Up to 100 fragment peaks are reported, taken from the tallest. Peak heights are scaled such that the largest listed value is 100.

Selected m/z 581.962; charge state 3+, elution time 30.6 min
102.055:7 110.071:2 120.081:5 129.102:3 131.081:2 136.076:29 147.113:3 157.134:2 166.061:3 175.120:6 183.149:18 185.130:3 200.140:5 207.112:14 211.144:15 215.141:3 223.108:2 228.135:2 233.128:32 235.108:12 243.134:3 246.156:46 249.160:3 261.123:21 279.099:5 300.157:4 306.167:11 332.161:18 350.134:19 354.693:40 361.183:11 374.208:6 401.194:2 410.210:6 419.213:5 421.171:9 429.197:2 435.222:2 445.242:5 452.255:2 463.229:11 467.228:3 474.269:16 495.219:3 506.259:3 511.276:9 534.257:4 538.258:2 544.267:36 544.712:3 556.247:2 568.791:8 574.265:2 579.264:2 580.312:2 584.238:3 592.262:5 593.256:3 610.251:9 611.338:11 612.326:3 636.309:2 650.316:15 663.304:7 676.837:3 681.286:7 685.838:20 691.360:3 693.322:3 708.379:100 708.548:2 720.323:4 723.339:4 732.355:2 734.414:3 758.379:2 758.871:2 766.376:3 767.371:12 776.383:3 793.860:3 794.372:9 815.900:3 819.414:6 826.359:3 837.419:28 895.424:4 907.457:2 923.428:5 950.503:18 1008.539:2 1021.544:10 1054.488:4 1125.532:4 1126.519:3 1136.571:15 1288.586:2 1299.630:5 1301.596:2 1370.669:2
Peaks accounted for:
mz,ion
102.055,imm(E)
110.071,imm(H)
136.076,imm(Y)
157.134,int(AL-CO)
175.120,y1
183.149,a2
185.130,int(AL)
207.112,int(YA-CO)
211.144,b2
215.141,int(LE-CO)
233.128,int(PY-CO)
235.108,int(YA)
243.134,int(LE)
246.156,y2
261.123,int(PY)
279.099,int(YD)
300.157,int(DAL)
306.167,y5²⁺
332.161,int(PYA)
350.134,int(AYD)
354.693,y6²⁺
361.183,y3
374.208,b3
410.210,y7-H2O²⁺
419.213,y7²⁺
421.171,int(AYDA)
429.197,int(DALE)
445.242,b4
463.229,int(PHID)
474.269,y4
511.276,y9²⁺
544.267,y14³⁺
568.791,y10²⁺
610.251,int(PYAYD)
650.316,y11²⁺
676.837,y12-H2O²⁺
681.286,int(PYAYDA)
685.838,y12²⁺
691.360,y6-NH3
708.379,y6
723.339,b6
766.376,a7
767.371,y13²⁺
776.383,b14-H2O²⁺
794.372,b7
815.900,y14²⁺
819.414,y7-H2O
837.419,y7
907.457,b8
950.503,y8
1021.544,y9
1136.571,y10
1299.630,y11
1370.669,y12
Suggested sequence: LPYAYDALEPHIDAR
Match confidence: firm, 99%
Modified residues: none
Molecular formula: C80H118N20O24
Explained intensity: 83%
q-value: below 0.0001
Protein's organism: Cellulophaga lytica
Neutral mass: 1742.864 Da
Stretches of unproven order: none

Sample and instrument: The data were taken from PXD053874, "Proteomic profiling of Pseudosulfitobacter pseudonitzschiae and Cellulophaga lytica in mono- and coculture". The study covers Cellulophaga lytica and Pseudosulfitobacter pseudonitzschiae. Conditions of this sample: material: cells from agar colonies; medium: RMAR agar (1.2% agar). Cleaved with trypsin. Instrument used: Orbitrap Exploris 480. Fragmentation used: HCD.